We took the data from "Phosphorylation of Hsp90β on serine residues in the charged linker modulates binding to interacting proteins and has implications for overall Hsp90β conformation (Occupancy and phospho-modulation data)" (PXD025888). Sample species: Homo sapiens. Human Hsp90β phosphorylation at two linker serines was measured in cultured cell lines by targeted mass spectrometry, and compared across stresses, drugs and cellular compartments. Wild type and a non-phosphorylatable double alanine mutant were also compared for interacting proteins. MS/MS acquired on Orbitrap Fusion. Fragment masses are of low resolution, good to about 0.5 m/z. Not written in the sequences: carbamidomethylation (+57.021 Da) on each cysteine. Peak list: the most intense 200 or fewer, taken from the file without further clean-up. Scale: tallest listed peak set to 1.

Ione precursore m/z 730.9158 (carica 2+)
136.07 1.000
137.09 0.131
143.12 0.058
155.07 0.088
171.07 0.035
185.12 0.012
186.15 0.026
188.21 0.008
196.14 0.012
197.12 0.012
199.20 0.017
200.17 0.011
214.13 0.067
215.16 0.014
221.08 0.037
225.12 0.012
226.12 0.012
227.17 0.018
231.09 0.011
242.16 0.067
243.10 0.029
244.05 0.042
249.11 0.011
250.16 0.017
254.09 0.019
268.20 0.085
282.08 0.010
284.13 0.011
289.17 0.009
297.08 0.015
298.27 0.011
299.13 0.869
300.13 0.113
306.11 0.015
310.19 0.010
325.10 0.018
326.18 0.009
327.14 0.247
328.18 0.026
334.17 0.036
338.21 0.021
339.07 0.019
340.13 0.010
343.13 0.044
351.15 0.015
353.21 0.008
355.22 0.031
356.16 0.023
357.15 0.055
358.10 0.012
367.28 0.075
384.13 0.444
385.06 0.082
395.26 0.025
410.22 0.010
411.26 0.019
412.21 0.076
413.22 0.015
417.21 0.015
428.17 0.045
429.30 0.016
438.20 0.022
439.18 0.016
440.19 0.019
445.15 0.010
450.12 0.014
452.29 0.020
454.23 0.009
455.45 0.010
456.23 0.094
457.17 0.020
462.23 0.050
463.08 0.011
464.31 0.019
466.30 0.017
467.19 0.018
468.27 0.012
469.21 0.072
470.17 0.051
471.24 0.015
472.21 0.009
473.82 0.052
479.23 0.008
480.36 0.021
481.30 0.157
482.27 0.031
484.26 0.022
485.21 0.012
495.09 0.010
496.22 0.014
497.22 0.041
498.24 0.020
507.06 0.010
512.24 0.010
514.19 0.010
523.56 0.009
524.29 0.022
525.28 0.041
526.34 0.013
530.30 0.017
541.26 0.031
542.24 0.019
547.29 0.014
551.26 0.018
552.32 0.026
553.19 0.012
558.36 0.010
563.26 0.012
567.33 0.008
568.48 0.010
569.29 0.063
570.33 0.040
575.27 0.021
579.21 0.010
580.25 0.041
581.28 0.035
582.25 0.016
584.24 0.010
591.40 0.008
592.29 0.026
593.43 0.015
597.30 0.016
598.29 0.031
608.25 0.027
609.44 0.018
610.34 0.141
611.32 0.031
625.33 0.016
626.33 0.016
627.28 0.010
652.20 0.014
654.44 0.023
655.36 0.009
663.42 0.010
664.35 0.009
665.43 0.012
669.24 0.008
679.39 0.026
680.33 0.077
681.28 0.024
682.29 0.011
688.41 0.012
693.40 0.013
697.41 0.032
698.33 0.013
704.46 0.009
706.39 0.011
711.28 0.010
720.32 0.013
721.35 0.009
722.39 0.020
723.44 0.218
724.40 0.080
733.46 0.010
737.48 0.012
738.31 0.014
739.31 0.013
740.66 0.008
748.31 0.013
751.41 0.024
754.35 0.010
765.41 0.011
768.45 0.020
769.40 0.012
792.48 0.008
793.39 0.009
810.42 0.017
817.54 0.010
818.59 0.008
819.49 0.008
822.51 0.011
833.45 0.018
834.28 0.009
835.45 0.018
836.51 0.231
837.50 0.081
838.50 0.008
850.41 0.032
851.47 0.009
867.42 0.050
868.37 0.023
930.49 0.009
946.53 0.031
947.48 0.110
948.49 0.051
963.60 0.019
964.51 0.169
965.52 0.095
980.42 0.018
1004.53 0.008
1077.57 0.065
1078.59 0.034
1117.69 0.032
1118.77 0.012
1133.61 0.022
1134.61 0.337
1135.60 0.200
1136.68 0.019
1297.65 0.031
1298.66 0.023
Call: YYGLQILENVIK[Label:13C(6)15N(2)]
ID confidence: 99%
Theoretical neutral mass: 1459.8166 Da
Share of listed intensity explained: 47%
Cleavages seen: 11 of 11
Species: Homo sapiens
What each peak is:
y1	155.07
y2	268.20
a2	299.13
b2	327.14
y3	367.28
b3	384.13
b3 isotope	385.06
a4	469.21
y4	481.30
y4 isotope	482.27
b4	497.22
y5-H2O	592.29
b5-NH3	608.25
y5	610.34
y5 isotope	611.32
y6	723.44
y6 isotope	724.40
y7	836.51
y7 isotope	837.50
y8-H2O	946.53
y8-NH3	947.48
y8-NH3 isotope	948.49
y8	964.51
y8 isotope	965.52
y10-NH3	1117.69
y10-NH3 isotope	1118.77
y10	1134.61
y10 isotope	1135.60
y11	1297.65
y11 isotope	1298.66